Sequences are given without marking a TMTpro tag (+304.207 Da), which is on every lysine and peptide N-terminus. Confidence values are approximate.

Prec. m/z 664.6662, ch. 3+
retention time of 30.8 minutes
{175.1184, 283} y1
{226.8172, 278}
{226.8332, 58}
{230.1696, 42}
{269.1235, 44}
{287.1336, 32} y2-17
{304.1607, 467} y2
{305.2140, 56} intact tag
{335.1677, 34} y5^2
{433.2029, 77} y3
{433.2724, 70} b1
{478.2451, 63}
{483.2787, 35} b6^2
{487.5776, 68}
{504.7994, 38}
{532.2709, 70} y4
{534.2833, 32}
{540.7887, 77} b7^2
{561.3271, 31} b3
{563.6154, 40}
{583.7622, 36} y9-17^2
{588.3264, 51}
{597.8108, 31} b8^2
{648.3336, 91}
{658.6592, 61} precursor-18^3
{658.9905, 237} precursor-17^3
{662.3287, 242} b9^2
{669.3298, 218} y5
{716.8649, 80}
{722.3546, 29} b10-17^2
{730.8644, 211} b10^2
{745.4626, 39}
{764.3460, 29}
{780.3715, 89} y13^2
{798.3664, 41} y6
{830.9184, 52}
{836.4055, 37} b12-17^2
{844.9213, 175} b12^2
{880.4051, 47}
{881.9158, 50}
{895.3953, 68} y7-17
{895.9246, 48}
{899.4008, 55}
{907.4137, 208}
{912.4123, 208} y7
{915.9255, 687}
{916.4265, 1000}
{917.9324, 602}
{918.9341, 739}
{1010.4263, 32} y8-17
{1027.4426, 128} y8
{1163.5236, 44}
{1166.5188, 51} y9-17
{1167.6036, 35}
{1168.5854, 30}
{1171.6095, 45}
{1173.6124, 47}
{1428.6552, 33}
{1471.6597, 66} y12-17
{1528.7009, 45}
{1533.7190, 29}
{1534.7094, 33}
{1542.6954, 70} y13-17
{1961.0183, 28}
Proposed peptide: QAGTFRDNEHVEER (confidence 99%)
Modified residues: only the fixed ones
Molecular formula: C77[13C]7H131N25[15N]2O29
Theoretical neutral mass: 1990.9782 Da
From protein: Large ribosomal subunit assembly factor BipA (typA, Q6MRF0)
Residues the ladder does not order: A2-G3, T4-R6

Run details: Biological source: Bdellovibrio bacteriovorus HD100. Sample details: strain: HD100 and K-12 MG1655; material: cell pellet; genotype: wild type; medium: Ca/HEPES buffer. Protein cleavage by trypsin. Tandem mass spectra were obtained on Orbitrap Fusion Lumos.